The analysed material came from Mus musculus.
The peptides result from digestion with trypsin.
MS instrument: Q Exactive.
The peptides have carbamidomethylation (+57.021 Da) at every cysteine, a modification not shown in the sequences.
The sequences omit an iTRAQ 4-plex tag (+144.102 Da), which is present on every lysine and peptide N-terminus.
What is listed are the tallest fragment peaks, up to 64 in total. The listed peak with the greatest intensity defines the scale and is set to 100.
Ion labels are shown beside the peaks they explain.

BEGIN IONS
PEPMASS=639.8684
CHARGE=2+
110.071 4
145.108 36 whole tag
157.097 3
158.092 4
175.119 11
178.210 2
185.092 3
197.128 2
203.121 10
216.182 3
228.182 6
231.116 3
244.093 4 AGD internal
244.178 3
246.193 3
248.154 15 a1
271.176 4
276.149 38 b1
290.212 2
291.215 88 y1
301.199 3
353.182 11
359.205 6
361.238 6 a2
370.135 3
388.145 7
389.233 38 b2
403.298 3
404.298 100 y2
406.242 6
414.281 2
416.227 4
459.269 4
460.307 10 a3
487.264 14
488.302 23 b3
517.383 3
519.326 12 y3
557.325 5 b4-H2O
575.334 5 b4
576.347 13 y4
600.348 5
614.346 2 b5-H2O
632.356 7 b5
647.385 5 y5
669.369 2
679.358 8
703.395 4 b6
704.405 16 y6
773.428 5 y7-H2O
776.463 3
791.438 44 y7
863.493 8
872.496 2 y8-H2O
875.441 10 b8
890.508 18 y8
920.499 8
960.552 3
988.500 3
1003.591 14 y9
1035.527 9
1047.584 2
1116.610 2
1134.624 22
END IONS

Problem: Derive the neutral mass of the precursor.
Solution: Result 1277.722 Da; calc: (m/z − 1.00728) × 2.

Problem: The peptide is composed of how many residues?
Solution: 10 residues.

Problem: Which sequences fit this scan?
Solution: MLVSGAGDIK
How sure: very high

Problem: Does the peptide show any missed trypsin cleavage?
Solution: Count: 0.